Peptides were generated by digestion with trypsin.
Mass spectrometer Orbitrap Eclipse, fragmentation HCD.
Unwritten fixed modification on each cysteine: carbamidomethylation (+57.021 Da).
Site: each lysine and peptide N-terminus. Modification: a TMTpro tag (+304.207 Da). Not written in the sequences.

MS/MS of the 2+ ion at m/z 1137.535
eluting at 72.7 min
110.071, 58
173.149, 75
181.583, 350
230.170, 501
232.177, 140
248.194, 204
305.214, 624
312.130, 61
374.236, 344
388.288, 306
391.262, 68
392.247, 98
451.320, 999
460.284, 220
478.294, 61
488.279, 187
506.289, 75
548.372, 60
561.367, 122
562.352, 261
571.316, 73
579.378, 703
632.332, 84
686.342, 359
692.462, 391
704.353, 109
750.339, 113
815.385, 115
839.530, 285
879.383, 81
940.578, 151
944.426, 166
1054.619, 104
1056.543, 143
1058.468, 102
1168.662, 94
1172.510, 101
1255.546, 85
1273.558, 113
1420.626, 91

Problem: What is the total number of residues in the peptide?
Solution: 13 residues.

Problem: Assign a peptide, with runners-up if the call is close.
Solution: S[+79.9663]NM[+15.9949]DEENNTFIQK
Certainty: high
Runners-up: none

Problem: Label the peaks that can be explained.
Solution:
451.320,y1
579.378,y2
305.214,cleaved tag
692.462,y3
839.530,y4
562.352,y2-17
488.279,b2-98
940.578,y5
561.367,y2-18
750.339,b4-98
1054.619,y6
1168.662,y7
879.383,b5-98

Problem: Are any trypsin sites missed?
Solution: No.

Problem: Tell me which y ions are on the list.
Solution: y1, y2, y3, y4, y5, y6 and y7.

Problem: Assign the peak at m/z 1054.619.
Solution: m/z 1054.619 = y6; the last 6 residues (NTFIQK), charge 1+.

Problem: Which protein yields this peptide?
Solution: Sox C-terminal domain-containing protein (PF3D7_1138000, Q8IHY4), residues 1732 to 1744.